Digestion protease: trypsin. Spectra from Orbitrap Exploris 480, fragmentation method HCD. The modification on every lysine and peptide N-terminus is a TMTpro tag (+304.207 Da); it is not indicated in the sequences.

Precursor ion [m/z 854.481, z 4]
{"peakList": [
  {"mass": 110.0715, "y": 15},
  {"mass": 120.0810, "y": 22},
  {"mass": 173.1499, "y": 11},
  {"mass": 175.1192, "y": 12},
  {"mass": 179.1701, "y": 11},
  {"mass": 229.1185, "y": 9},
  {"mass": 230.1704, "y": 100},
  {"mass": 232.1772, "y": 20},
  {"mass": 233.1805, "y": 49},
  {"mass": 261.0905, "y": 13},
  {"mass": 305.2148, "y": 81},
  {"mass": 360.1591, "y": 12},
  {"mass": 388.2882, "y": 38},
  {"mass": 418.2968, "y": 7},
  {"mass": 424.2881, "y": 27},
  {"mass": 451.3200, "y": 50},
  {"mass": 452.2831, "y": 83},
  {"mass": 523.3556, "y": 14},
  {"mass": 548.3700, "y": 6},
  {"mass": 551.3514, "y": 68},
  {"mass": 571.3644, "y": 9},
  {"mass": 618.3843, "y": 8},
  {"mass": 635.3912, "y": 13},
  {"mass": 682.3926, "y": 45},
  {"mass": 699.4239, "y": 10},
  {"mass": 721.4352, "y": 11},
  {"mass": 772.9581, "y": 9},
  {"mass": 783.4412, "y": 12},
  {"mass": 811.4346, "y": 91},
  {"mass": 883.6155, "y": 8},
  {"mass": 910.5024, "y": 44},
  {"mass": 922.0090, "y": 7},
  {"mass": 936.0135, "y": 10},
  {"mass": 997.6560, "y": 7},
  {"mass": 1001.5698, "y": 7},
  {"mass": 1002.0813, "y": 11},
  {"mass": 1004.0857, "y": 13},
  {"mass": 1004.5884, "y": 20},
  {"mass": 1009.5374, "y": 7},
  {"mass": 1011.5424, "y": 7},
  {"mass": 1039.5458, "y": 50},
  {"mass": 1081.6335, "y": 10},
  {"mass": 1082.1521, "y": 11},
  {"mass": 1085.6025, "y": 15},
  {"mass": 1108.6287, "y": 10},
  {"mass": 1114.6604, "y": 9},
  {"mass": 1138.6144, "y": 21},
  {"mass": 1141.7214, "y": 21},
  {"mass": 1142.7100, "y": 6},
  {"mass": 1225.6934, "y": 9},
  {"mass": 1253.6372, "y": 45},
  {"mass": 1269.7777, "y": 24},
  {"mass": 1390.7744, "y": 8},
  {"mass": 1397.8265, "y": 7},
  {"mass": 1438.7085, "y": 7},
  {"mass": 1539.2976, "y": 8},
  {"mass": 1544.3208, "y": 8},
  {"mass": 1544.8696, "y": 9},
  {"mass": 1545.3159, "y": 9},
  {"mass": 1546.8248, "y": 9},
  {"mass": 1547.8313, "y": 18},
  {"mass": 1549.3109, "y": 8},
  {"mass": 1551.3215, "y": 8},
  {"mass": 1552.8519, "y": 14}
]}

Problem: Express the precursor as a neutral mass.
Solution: Neutral mass: 3413.895 Da; formula: (m/z − 1.00728) × 4.

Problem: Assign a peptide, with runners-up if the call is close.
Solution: FVMEVEVDGQKFQGAGSNKK
ID confidence: very strong, 99%
Alternatives: none close

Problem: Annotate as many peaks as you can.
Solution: immonium F (120.0810), internal EV (229.1185), internal ME (261.0905), intact tag (305.2148), internal VME (360.1591), a1 (424.2881), y1 (451.3200), b1 (452.2831), a2 (523.3556), b2 (551.3514), y5^2 (571.3644), y7^2 (635.3912), b3 (682.3926), y8^2 (699.4239), y12^3 (721.4352), y9^2 (772.9581), a4 (783.4412), b4 (811.4346), y2 (883.6155), b5 (910.5024), b11^2 (936.0135), y3 (997.6560), b12^2 (1009.5374), b6 (1039.5458), y12^2 (1081.6335), b7 (1138.6144), y5 (1141.7214), b8 (1253.6372), y7 (1269.7777), y8 (1397.8265), b10 (1438.7085)

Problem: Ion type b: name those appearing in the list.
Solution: b1, b2, b3, b4, b5, b6, b7, b8, b10, b11 and b12.